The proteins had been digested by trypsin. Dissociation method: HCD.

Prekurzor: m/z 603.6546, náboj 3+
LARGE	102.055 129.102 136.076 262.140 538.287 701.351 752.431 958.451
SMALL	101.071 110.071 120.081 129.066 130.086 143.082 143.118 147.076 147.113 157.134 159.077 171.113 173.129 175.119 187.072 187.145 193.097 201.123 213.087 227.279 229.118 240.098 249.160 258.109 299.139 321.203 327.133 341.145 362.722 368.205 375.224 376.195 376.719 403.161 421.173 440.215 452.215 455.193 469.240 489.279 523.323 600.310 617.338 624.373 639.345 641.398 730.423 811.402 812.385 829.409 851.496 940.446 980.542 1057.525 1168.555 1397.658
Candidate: LGIKPDQVEQYYIDK
Confidence in the match: 99%
Modified residues: none | Calculated monoisotopic mass: 1807.9356 Da | Precursor error: +3.5 ppm | Explained intensity: 76% | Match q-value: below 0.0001
What each peak is: immonium Q 101.07; immonium E 102.06; y1-18 129.10; y1-17 130.09; immonium Y 136.08; a2 143.12; y1 147.11; b2 171.11; internal VE-28 201.12; internal PD 213.09; internal VE 229.12; internal EQ-18 240.10; internal EQ 258.11; y2 262.14; internal YY-28 299.14; internal YY 327.13; internal PDQ 341.15; b7-17^2 368.21; y3 375.22; b7^2 376.72; internal EQY-18 403.16; internal EQY 421.17; internal YYI 440.22; internal QYY 455.19; internal KPDQ 469.24; y4 538.29; b6 624.37; y5 701.35; b7 752.43; y6-18 811.40; y6-17 812.39; y6 829.41; b8 851.50; y7-18 940.45; y7 958.45; b9 980.54; y8 1057.53; y9-17 1168.56; y11 1397.66